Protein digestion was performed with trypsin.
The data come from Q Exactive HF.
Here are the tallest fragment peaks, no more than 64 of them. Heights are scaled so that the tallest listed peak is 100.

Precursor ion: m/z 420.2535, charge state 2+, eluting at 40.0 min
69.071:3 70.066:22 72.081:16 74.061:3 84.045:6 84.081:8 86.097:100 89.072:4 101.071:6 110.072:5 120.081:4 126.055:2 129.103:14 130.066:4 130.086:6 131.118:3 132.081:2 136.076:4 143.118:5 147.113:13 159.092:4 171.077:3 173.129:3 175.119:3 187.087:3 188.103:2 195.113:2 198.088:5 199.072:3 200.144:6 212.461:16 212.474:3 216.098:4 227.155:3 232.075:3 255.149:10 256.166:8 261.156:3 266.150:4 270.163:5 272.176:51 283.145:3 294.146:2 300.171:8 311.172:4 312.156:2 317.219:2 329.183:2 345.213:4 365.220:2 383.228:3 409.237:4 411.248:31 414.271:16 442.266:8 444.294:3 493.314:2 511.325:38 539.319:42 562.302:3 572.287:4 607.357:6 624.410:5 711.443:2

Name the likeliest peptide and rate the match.
QSLPPGLK - 99%

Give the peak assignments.
70.07 = P immonium, 84.05 = Q-NH3 immonium, 84.08 = K-NH3 immonium, 86.10 = L/I immonium, 101.07 = a1, 129.10 = y1-H2O, 130.09 = y1-NH3, 147.11 = y1, 188.10 = a2, 195.11 = internal-PP, 198.09 = b2-H2O, 199.07 = b2-NH3, 216.10 = b2, 256.17 = y5 2+, 311.17 = b3-H2O, 312.16 = b3-NH3, 317.22 = y3, 329.18 = b3, 365.22 = internal-LPPG, 411.25 = parent-H2O 2+, 414.27 = y4, 511.33 = y5, 562.30 = b6-H2O, 624.41 = y6, 711.44 = y7

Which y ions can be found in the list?
y1, y3, y4, y5, y6 and y7.

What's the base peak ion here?
m/z 86.097 corresponds to L/I immonium, i.e. the immonium ion of leucine or isoleucine.

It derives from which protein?
60S ribosomal protein L38 (CNAG_05556, J9VXK4), residues 78 to 85.

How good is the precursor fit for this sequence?
m/z (calc) = 420.2529; error = +1.4 ppm.